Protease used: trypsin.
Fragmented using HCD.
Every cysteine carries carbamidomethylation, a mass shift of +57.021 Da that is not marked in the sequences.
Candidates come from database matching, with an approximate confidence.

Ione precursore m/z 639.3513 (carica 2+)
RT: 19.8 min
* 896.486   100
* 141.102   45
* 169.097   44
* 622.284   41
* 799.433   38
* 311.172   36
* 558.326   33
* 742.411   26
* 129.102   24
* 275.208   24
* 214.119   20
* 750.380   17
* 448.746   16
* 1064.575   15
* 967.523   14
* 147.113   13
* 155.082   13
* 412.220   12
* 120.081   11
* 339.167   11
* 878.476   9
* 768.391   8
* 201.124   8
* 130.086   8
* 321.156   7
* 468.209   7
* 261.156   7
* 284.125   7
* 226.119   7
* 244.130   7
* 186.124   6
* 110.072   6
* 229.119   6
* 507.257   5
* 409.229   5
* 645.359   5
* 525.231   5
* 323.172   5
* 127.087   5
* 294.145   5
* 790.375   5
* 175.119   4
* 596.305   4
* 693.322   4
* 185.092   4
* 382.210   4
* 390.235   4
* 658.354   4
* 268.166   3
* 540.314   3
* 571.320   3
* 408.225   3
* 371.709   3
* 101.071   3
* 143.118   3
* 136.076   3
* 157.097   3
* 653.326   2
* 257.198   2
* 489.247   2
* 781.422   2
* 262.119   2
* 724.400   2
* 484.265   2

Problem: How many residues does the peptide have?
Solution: Residues: 13.

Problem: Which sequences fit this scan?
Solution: (+43.01)-GLPAPGPSPADKK - 0.99

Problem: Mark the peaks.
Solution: 127.09 internal PG-CO, 129.10 y1-H2O, 130.09 y1-NH3, 141.10 internal PA-CO, 147.11 y1, 155.08 internal PG, 157.10 internal PS-CO, 169.10 internal PA, 185.09 internal PS, 186.12 a2, 214.12 b2, 226.12 internal APG, 244.13 internal DK, 257.20 y2-H2O, 275.21 y2, 284.13 internal PAD, 311.17 b3, 323.17 internal PAPG, 339.17 internal PGPS, 371.71 y7++, 382.21 b4, 390.24 y3, 412.22 internal PADK, 448.75 y9++, 468.21 internal PSPAD, 484.27 y10++, 507.26 internal PAPGPS, 540.31 y5-H2O, 558.33 y5, 596.31 internal PSPADK, 645.36 y6, 724.40 y7-H2O, 742.41 y7, 781.42 y8-H2O, 799.43 y8, 878.48 y9-H2O, 896.49 y9, 967.52 y10, 1064.58 y11